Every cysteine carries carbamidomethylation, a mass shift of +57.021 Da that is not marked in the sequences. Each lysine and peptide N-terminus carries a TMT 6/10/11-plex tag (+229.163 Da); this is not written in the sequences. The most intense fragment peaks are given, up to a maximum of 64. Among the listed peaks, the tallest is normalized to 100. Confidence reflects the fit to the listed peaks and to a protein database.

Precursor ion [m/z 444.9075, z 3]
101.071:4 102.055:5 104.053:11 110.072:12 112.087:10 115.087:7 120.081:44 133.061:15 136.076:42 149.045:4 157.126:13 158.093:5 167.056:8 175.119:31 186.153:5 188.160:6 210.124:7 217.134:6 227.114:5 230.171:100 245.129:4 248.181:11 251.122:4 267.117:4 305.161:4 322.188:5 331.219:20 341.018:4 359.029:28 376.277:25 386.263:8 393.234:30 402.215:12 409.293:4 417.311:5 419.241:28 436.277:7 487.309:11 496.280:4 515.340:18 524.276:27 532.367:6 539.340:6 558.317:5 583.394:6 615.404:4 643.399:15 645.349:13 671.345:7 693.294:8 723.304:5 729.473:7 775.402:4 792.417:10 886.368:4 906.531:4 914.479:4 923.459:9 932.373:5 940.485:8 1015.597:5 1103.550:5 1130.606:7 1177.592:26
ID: YMFSRPFR
Probability: 99%
Modifications: only the fixed ones | Formula: C60[13C]4H94N15[15N]O13S | Matched intensity: 54% | Bonds covered: 6 of 7 | Organism: Homo sapiens | Order taken from the database: S4-R5
Ion assignments: 104.05 imm(M) | 112.09 imm(R-NH3) | 120.08 imm(F) | 136.08 imm(Y) | 158.09 y1-NH3 | 175.12 y1 | 210.12 y3++ | 230.17 whole tag | 305.16 y2-NH3 | 322.19 y2 | 393.23 b1 | 402.22 y3-NH3 | 419.24 y3 | 496.28 a2 | 524.28 b2 | 558.32 y4-NH3 | 645.35 y5-NH3 | 671.35 b3 | 792.42 y6-NH3 | 914.48 b5 | 923.46 y7-NH3 | 940.49 y7

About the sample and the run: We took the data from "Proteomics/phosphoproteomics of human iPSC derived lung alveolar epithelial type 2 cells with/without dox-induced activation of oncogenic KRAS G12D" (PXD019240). Derived from Homo sapiens. The sample: strain: iPSC line with NKX2-1 GFP and SFTPC tdTomato reporters; material: iPSC-derived alveolar epithelial type 2 cells; genotype: doxycycline-inducible KRAS G12D in AAVS1; extract: whole proteome; tmt mix: doxycycline vs vehicle. The digest was prepared with trypsin. Spectra from Q Exactive HF-X. Note that fragments of known charge are reported as if singly charged.